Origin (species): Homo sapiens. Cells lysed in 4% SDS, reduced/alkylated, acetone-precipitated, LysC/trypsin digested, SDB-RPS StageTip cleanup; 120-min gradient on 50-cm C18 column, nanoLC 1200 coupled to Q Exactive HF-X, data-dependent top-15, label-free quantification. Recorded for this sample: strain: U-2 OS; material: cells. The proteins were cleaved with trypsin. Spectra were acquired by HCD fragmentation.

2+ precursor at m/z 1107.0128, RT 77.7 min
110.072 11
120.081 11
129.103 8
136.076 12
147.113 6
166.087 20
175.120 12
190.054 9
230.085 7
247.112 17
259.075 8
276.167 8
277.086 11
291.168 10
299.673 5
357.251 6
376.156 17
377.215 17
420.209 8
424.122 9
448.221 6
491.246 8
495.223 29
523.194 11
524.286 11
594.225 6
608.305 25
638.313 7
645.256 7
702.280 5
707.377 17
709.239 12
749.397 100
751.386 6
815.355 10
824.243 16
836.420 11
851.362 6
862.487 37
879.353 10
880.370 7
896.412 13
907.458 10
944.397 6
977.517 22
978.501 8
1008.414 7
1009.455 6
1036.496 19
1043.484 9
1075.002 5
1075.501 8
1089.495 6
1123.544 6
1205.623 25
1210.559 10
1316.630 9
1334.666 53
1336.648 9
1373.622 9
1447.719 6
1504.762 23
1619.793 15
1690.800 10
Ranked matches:
1) VM[Oxidation]EM[Oxidation]ADGIEVEDLPQFTTR (almost certain)
Error: +3.7 ppm
Explained intensity: 55%
Cleavages seen: 15 of 18
Protein: CDKN2AIP N-terminal-like protein (CDKN2AIPNL, Q96HQ2)
Precursor neutral mass: 2212.011 Da
Residues the ladder does not order: V1-M2, V10-E11, P14-Q15
Fragment assignments: 175.12 [y1], 276.17 [y2], 377.22 [y3], 524.29 [y4], 749.40 [y6], 862.49 [y7], 977.52 [y8], 1205.62 [y10], 1334.67 [y11], 1447.72 [y12], 1504.76 [y13], 1619.79 [y14], 1690.80 [y15], 247.11 [b2], 376.16 [b3], 523.19 [b4], 594.23 [b5], 879.35 [b8], 1008.41 [b9], 1316.63 [y11-18], 645.26 [b6-64], 702.28 [b7-64], 851.36 [a8], 259.08 [M[Oxidation]E-18 internal], 277.09 [M[Oxidation]E internal], 424.12 [M[Oxidation]EM[Oxidation] internal], 120.08 [F immonium]